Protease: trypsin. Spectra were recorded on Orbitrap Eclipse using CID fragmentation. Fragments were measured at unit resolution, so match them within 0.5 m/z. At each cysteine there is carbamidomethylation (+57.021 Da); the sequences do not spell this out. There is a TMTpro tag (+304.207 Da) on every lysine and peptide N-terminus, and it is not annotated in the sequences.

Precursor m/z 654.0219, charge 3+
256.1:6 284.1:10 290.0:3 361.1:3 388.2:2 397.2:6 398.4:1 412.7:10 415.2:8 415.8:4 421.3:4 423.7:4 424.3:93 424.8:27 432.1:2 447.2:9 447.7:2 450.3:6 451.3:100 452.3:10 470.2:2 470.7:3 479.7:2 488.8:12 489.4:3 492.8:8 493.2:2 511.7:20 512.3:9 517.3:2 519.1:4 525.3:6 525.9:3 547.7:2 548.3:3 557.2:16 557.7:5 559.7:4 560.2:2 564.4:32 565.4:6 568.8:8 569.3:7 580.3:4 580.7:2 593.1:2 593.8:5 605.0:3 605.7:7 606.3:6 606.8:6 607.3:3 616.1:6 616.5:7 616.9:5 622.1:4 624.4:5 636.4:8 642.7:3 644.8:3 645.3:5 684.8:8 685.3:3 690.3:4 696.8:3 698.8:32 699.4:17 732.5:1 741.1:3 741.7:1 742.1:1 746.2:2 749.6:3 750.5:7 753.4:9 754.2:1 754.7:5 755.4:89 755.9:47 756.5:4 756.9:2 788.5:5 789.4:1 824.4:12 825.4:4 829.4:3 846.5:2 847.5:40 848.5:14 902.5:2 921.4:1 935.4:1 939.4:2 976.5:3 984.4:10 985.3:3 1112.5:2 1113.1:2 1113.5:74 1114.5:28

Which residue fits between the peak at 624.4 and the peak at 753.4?
Observed 129.0, residue mass 129.0, matched to glutamate (E).

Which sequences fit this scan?
TFAEACEPWLK
Probability correct: 0.99
Close rivals: n/a

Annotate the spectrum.
b5^2 412.7, y4^2 424.3, y1 451.3, y1 iso1 452.3, y5^2 488.8, b6^2 492.8, b7^2 557.2, y2 564.4, y2 iso1 565.4, y6^2 568.8, b3 624.4, b9^2 698.8, y3 750.5, b4 753.4, b10^2 755.4, b5 824.4, b5 iso1 825.4, y4 847.5, y4 iso1 848.5, y5 976.5, b6 984.4, b6 iso1 985.3, b7 1113.5, b7 iso1 1114.5

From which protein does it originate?
Glutamate--tRNA ligase (gltX, A0A291QH24), residues 340 to 350.

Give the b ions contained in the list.
b3, b4, b5, b6, b7, b9 and b10.

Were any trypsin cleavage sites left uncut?
No missed sites.